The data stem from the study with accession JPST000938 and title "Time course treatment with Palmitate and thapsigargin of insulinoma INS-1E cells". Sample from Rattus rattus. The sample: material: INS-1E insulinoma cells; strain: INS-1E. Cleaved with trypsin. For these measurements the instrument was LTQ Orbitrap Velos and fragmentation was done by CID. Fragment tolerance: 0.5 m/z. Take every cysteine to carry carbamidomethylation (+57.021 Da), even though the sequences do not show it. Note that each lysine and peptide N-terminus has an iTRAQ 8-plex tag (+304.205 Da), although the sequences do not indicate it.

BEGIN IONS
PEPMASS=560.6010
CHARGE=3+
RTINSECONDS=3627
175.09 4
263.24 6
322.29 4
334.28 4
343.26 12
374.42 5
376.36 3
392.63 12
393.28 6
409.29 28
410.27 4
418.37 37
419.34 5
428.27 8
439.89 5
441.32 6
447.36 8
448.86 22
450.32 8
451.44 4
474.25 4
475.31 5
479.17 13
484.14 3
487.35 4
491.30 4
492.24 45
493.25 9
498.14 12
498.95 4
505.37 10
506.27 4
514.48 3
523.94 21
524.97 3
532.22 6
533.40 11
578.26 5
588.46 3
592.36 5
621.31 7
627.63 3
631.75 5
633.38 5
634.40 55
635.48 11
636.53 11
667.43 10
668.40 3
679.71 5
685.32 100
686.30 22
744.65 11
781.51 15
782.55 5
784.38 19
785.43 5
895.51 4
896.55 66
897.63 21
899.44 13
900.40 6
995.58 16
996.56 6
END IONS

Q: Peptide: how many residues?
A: 11 amino acid residues.

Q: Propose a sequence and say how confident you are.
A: LSEFDVEM(+15.99)SM(+15.99)R
Conf.: 99%

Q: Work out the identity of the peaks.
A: y1 at 175.09; y2 at 322.29; y5^2 at 343.26; y6^2 at 392.63; y3 at 409.29; y3 iso1 at 410.27; b1 at 418.37; b1 iso1 at 419.34; b5^2 at 448.86; y7^2 at 450.32; b2-H2O at 487.35; b6^2 at 498.14; b2 at 505.37; b2 iso1 at 506.27; y8^2 at 523.94; y9^2 at 588.46; y10^2 at 631.75; b3 at 634.40; b3 iso1 at 635.48; y5 at 685.32; y5 iso1 at 686.30; b10-H2O^2 at 744.65; b4 at 781.51; b4 iso1 at 782.55; y6 at 784.38; y6 iso1 at 785.43; b5 at 896.55; b5 iso1 at 897.63; y7 at 899.44; y7 iso1 at 900.40; b6 at 995.58; b6 iso1 at 996.56

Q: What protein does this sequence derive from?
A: Thimet oligopeptidase (Thop1, P24155, Rattus norvegicus), residues 105 to 115.